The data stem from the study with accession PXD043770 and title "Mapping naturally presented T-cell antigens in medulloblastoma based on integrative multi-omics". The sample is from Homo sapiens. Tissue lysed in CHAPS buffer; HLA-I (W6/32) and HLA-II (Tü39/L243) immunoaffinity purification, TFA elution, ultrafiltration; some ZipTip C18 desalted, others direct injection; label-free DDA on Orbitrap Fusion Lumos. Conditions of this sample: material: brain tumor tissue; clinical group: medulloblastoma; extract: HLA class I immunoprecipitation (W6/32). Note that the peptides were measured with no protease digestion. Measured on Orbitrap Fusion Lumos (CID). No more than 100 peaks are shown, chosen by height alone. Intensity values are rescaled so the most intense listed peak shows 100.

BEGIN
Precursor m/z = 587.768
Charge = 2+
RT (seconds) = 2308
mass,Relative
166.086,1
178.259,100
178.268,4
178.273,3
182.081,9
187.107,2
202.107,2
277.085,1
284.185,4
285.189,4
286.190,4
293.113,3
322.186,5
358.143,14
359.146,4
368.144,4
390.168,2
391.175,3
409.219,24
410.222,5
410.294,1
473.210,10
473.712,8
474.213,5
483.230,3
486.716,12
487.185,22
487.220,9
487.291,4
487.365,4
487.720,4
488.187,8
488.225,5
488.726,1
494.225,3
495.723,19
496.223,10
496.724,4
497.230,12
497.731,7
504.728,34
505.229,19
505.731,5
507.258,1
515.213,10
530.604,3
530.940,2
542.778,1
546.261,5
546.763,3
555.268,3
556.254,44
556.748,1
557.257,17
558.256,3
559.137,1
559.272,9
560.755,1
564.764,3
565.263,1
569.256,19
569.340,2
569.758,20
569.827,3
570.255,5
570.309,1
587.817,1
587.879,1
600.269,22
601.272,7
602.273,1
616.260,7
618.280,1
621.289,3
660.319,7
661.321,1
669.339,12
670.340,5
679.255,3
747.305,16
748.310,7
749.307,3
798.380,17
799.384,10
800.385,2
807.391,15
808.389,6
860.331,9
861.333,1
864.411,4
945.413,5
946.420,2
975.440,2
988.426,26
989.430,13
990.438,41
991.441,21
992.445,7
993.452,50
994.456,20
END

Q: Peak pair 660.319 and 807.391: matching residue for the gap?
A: The spacing comes out at 147.072. That corresponds to phenylalanine (F), residue mass 147.068.

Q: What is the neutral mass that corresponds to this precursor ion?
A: 1173.521 Da = 2 × (m/z − 1.00728).

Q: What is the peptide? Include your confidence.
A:
1. SVKDETFGEY (99%)

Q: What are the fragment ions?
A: b9 at 993.45, y8 at 988.43, b9 isotope at 994.46, b7 at 807.39, y8 isotope at 989.43, b9 2+ at 497.23, y4 at 515.21, b5 at 559.27, y7 at 860.33, y1 at 182.08, b6 at 660.32, y5 at 616.26, b9 2+ isotope at 497.73, b7 isotope at 808.39, b8 at 864.41, y3 at 368.14, y2-H2O at 293.11, b2 at 187.11, b9-H2O at 975.44, b6 isotope at 661.32, y7 isotope at 861.33

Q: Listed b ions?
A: b2, b5, b6, b7, b8 and b9.

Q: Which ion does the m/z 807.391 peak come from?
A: m/z 807.391 = b7; the first 7 residues (SVKDETF), charge 1+.